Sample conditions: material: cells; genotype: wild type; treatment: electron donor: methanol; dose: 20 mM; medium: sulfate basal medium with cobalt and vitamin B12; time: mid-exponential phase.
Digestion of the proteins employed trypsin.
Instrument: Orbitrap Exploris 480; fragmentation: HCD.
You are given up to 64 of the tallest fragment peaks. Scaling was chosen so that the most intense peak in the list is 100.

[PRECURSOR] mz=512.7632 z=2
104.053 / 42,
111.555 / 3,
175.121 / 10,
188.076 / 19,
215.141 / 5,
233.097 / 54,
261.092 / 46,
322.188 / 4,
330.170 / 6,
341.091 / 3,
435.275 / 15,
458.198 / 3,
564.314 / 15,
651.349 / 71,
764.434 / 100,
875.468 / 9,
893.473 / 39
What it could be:
1. MELSELFR	confident
Precursor error: +5.8 ppm | Share of listed intensity explained: 92% | Bonds covered: 7 of 7 | Neutral mass: 1023.512 Da | Termini: one end was not made by the enzyme
Peaks accounted for:
104.053 / 42 [immonium M],
111.555 / 3 [n/a],
175.121 / 10 [y1],
188.076 / 19 [n/a],
215.141 / 5 [n/a],
233.097 / 54 [a2],
261.092 / 46 [b2],
322.188 / 4 [y2],
330.170 / 6 [int ELS],
341.091 / 3 [n/a],
435.275 / 15 [y3],
458.198 / 3 [n/a],
564.314 / 15 [y4],
651.349 / 71 [y5],
764.434 / 100 [y6],
875.468 / 9 [y7-H2O],
893.473 / 39 [y7]